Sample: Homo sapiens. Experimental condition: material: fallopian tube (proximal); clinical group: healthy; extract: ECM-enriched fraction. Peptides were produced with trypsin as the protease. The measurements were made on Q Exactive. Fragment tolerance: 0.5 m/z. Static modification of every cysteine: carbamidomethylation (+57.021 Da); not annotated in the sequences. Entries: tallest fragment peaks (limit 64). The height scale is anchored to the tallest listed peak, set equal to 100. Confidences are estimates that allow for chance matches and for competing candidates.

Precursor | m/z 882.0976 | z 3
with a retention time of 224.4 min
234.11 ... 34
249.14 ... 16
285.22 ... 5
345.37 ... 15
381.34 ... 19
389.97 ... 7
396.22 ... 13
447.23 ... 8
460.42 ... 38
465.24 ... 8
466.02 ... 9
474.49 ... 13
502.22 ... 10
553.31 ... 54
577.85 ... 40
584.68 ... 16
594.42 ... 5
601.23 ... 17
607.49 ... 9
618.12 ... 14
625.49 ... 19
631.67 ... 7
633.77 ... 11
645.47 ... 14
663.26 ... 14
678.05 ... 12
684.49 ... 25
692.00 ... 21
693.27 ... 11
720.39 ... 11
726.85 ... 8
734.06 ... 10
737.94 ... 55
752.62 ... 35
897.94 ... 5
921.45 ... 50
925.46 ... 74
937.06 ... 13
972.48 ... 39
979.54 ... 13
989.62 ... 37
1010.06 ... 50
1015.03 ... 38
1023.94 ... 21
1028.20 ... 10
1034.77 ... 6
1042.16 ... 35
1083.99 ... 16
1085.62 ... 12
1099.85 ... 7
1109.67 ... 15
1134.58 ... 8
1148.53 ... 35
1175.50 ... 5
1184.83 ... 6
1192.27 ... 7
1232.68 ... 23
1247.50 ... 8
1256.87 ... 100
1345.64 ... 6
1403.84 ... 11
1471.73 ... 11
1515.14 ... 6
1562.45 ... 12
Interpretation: FQSAAIGALQEASEAYLVGLFEDTN - 0.60
Observed mass: 2643.271 Da
Fragment assignments: 234.11 [y2+], 594.42 [b12++], 601.23 [b6-NH3+], 618.12 [b6+], 625.49 [y5+], 693.27 [b14-H2O++], 720.39 [y6-H2O+ or y13-H2O++], 737.94 [b15++], 925.46 [b18++], 1083.99 [b21++], 1148.53 [b22++], 1256.87 [b24++], 1403.84 [b14+]